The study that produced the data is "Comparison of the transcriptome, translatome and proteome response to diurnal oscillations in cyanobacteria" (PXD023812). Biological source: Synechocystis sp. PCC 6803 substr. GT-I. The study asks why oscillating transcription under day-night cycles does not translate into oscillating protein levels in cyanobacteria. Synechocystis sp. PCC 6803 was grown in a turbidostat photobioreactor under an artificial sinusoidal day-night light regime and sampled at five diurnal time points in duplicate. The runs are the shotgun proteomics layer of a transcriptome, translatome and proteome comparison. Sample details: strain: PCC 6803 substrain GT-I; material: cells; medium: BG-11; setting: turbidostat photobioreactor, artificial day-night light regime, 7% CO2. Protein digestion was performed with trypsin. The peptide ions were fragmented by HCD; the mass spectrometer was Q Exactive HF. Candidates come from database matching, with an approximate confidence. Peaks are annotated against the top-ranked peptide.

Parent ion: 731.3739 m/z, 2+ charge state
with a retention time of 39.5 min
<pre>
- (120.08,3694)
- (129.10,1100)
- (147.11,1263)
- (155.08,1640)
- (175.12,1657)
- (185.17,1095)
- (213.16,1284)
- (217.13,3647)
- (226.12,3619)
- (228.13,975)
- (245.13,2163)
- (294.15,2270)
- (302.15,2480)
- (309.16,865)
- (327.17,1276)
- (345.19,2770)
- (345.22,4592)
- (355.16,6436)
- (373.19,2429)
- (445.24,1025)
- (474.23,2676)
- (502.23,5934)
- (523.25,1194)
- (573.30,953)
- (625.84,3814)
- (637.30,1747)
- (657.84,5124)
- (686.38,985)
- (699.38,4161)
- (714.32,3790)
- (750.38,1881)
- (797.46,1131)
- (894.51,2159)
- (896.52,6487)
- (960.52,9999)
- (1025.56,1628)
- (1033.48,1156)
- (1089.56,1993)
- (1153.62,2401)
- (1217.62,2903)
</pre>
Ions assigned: {"y8": 960.52, "y8-CH4SO": 896.52, "internal PGAE": 355.16, "b5": 502.23, "y12 2+": 657.84, "p-CH4SO 2+": 699.38, "y12-CH4SO 2+": 625.84, "immonium F": 120.08, "a2": 217.13, "internal PGA": 226.12, "y11": 1217.62, "a4": 345.19, "a5": 474.23, "b3": 302.15, "b4": 373.19, "y11-CH4SO": 1153.62, "y2": 294.15, "b2": 245.13, "y9": 1089.56, "y6": 750.38, "y5": 637.30, "internal PG": 155.08, "y9-CH4SO": 1025.56, "y1": 147.11, "y4": 523.25, "y1-H2O": 129.10, "y6-CH4SO": 686.38, "internal LN": 228.13, "y5-CH4SO": 573.30}
Best hit: FPGAEPILNTQM(ox)K
Assignment confidence: very strong, 99%
Formula: C65H104N16O20S; Monoisotopic mass: 1460.7334 Da; Error: -0.1 ppm; Bonds covered: 10 of 12; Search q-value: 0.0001; Order taken from the database: P6-I7, T10-Q11